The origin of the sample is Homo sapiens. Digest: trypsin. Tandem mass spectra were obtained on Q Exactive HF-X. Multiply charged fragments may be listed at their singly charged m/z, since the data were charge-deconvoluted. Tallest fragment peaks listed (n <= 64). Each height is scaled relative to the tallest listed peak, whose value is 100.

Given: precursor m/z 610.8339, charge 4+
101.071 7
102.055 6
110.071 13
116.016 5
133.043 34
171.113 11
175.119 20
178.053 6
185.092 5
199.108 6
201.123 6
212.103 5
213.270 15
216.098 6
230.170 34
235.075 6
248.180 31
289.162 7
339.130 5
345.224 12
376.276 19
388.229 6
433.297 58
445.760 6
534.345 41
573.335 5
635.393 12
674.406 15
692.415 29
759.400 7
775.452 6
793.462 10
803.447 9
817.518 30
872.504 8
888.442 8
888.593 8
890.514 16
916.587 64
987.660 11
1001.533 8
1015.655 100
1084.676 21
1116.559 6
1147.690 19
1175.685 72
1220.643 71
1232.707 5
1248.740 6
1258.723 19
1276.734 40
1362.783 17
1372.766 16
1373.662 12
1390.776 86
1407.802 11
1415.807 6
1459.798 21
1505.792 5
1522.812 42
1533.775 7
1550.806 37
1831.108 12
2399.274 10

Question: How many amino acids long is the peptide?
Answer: A total of 16 residues.

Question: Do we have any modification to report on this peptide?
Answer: Yes, it has a TMT 6/10/11-plex tag on the N-terminus, a TMT 6/10/11-plex tag on K2, carbamidomethylation on C6, carbamidomethylation on C9 and a TMT 6/10/11-plex tag on K16.

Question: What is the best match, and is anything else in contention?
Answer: [+229.1629]-TK[+229.1629]EVVC[+57.0215]TNC[+57.0215]PTGTTGK[+229.1629]
ID confidence: 0.99

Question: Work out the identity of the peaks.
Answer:
- 376.276: y1
- 433.297: y2
- 534.345: y3
- 635.393: y4
- 692.415: y5
- 793.462: y6
- 890.514: y7
- 445.760: y7 2+
- 817.518: b3
- 916.587: b4
- 1015.655: b5
- 1175.685: b6
- 1276.734: b7
- 1390.776: b8
- 1550.806: b9
- 674.406: y5-H2O
- 775.452: y6-H2O
- 388.229: y6-H2O 2+
- 872.504: y7-H2O
- 1258.723: b7-H2O
- 1372.766: b8-H2O
- 1533.775: b9-NH3
- 888.593: a4
- 987.660: a5
- 1147.690: a6
- 1248.740: a7
- 1362.783: a8
- 1522.812: a9
- 171.113: int(PT-CO)
- 199.108: int(PT)
- 216.098: int(TN)
- 102.055: Imm-E
- 133.043: Imm-C(cam)
- 230.170: cleaved tag

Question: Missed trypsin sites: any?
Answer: The number of missed sites is 1: after K2.